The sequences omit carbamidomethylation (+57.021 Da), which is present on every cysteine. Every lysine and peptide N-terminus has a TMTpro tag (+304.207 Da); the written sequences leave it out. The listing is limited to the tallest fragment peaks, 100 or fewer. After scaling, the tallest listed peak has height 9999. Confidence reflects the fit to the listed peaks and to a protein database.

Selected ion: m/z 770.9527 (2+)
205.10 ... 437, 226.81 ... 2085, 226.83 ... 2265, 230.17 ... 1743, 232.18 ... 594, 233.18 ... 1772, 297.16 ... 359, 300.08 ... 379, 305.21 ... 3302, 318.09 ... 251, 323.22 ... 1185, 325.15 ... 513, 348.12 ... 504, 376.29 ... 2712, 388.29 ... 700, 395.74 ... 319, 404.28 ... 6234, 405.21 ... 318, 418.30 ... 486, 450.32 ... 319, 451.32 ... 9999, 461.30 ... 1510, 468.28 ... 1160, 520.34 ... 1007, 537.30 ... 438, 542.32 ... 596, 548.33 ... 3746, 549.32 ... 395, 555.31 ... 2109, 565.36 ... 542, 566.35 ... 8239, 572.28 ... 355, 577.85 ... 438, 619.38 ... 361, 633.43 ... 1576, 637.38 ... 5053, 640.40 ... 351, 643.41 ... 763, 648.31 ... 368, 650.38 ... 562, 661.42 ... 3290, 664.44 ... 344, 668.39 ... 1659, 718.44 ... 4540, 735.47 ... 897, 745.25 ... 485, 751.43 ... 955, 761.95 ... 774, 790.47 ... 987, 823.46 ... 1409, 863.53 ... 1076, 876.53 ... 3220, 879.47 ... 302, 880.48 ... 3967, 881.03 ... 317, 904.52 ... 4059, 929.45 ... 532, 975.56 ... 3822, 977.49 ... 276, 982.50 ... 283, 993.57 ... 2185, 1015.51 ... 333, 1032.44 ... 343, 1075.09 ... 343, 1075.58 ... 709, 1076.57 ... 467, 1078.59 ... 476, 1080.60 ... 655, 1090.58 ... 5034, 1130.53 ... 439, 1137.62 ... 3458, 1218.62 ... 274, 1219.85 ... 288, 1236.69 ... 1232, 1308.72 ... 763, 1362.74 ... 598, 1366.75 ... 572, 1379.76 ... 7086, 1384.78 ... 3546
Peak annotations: y1 +K 451.32, y2 +N(deam) 566.35, y3 +A 637.38, y4 +W 823.46, y5 +G 880.48, y6 +L 993.57, y7 +S 1080.60, y8 +G 1137.62, b1 +V 404.28, b2 +G 461.30, b3 +S 548.33, b4 +L 661.42, b5 +G 718.44, b6 +W 904.52, b7 +A 975.56, b8 +N(deam) 1090.58, y2-17 549.32, b4-18 643.41, a1 376.29, a3 520.34, a4 633.43, a6 876.53, precursor-18(2+) 761.95, intact tag 305.21
Peptide matches: {"VGSLGWAN(deam)K": "very strong"}
Modifications: deamidation on N8
Bonds covered: 8 of 8
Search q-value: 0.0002

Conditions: Cleaved with trypsin. Note that the instrument was Orbitrap Fusion Lumos.